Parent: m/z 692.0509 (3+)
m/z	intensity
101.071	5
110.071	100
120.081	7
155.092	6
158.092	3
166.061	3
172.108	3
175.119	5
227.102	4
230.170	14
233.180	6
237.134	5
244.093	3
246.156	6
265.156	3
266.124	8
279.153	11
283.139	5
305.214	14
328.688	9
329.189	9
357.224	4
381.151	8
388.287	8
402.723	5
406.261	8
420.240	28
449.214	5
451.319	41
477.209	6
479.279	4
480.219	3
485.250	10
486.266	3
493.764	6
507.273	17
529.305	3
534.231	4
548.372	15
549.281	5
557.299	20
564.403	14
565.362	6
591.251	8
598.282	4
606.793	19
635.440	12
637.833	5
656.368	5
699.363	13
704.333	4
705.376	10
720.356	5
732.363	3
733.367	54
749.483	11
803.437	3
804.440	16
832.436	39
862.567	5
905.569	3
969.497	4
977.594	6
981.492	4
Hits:
* [TMTpro]-DSPEVHQDLNALK[TMTpro] (confidence 99%)
PTMs: a TMTpro tag on the N-terminus and a TMTpro tag on K13; Theoretical neutral mass: 2073.1352 Da; Error: -2.1 ppm; Share of listed intensity explained: 66%; Cleavages seen: 11 of 12; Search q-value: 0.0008; Species: Homo sapiens; Measured neutral mass: 2073.131 Da; Residues whose order the peaks leave open: P3-E4
Annotation: H immonium at 110.071, b4 at 733.367, y1 at 451.319, b5 at 832.436, b1 at 420.240, b8++ at 606.793, b2 at 507.273, a5 at 804.440, intact tag at 305.214, y2 at 564.403, y3 at 635.440, y4 at 749.483, b6++ at 485.250, a4 at 705.376, int(HQD) at 381.151, int(HQ) at 266.124, y6 at 977.594, b7++ at 549.281, b10++ at 720.356, int(VH) at 237.134, Q immonium at 101.071, y5 at 862.567, a2 at 479.279, int(PE) at 227.102, b6 at 969.497, b8-NH3++ at 598.282, int(QD) at 244.093, int(VHQD) at 480.219

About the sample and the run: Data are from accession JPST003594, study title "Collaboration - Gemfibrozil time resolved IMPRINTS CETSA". The sample derives from Homo sapiens. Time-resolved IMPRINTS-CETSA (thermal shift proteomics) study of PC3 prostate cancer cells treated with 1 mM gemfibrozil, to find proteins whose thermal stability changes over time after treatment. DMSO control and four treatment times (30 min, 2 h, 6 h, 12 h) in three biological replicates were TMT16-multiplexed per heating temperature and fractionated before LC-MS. The sample: strain: PC3; fraction: 5. Cleavage enzyme: trypsin. Spectra were recorded on Q Exactive using HCD fragmentation.